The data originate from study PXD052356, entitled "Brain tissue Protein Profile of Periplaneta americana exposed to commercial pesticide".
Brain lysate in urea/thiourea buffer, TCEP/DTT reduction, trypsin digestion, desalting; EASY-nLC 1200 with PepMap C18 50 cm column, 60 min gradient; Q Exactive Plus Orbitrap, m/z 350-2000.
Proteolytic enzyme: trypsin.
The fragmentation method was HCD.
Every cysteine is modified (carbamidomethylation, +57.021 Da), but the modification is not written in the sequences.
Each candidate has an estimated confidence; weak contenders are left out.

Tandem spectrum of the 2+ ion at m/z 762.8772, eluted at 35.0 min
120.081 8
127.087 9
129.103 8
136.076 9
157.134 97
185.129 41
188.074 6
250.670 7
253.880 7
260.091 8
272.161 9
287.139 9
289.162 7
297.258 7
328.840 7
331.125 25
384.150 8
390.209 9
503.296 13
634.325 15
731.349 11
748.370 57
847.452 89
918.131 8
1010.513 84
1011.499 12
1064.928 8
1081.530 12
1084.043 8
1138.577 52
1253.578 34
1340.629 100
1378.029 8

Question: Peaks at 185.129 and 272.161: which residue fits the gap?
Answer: Taking the difference yields 87.032, in agreement with serine (S), residue mass 87.032.

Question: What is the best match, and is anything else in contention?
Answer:
1) AISDGAYVNMLTNR (confidence 99%)

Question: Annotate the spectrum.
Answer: 1340.629 = y12 | 157.134 = a2 | 847.452 = y7 | 1010.513 = y8 | 748.370 = y6 | 1138.577 = y10 | 185.129 = b2 | 1253.578 = y11 | 331.125 = SDGA internal | 634.325 = y5 | 503.296 = y4 | 1081.530 = y9 | 731.349 = y6-NH3 | 136.076 = Y immonium | 272.161 = b3 | 390.209 = y3 | 260.091 = SDG internal | 289.162 = y2

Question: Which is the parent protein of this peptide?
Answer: Myosin heavy chain, muscle (ANN_16030, A0ABQ8SHU0), residues 206 to 219.

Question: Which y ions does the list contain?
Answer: y2, y3, y4, y5, y6, y7, y8, y9, y10, y11 and y12.

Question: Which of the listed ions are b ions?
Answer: b2 and b3.

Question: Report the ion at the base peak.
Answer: Peak at m/z 1340.629, assigned y12: the last 12 residues (SDGAYVNMLTNR), charge 1+.